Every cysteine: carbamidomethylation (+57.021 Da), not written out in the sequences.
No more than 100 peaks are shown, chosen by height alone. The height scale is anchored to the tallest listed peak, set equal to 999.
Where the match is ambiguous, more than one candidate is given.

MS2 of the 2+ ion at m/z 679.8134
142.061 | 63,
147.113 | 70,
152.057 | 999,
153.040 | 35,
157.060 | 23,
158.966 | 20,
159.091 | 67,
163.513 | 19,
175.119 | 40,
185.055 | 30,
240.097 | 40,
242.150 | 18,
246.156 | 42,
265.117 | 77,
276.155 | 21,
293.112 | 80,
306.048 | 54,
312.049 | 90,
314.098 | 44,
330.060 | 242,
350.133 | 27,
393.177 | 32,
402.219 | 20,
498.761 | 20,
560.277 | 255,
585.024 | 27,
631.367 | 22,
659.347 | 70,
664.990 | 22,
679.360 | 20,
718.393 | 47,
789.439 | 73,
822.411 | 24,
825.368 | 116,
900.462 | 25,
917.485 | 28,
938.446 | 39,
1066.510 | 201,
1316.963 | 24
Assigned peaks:
- 1066.510: y10
- 825.368: y7
- 293.112: b2
- 265.117: a2
- 246.156: y2
- 175.119: y1
- 938.446: y8
- 350.133: b3
Shortlist:
#1 YEGAICTNFGAR, very strong
Mods: only the fixed ones
Calculated monoisotopic mass: 1357.6085 Da
Explained intensity: 20%
Backbone bonds with an ion: 6 of 11
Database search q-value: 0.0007
Organism: Caenorhabditis elegans
Observed mass: 1357.612 Da
Order not shown by the fragments: Y1-E2, C6-G10

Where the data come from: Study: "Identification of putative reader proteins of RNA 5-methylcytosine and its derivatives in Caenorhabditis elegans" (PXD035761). Species of origin: Caenorhabditis elegans. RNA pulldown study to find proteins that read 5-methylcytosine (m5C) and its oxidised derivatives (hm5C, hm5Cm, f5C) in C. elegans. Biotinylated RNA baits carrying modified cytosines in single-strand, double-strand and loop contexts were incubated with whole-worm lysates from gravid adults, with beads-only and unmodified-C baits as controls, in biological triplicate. Conditions of this sample: material: whole worm lysate, RNA bait pulldown; time: gravid adult; medium: NGM plates with E. coli HB101. Proteins were subjected to digestion with trypsin. MS used: Q Exactive. Fragments with a clear isotope pattern were recalculated as singly charged ions.